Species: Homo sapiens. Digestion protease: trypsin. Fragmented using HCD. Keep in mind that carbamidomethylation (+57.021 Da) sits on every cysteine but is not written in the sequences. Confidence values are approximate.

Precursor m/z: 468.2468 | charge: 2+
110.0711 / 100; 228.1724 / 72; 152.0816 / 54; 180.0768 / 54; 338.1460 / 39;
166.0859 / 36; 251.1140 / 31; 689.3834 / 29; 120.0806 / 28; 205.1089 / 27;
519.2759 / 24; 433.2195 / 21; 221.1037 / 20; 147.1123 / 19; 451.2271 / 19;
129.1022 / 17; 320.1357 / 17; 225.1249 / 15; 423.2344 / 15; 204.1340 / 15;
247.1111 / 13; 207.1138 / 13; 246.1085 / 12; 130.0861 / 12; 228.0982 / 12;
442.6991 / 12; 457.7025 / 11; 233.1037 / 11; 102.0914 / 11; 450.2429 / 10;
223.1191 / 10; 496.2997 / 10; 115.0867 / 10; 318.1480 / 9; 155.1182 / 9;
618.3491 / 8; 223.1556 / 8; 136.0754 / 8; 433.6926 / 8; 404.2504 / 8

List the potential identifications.
VM(+15.99)AVN(+0.98)SIGK [0.99]

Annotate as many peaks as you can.
147.1123: y1, 204.1340: y2, 404.2504: y4, 519.2759: y5, 618.3491: y6, 689.3834: y7, 247.1111: b2, 318.1480: b3, 129.1022: y1-H2O, 130.0861: y1-NH3

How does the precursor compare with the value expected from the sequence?
The computed m/z is 468.2470; the error is therefore -0.3 ppm.

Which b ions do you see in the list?
b2 and b3.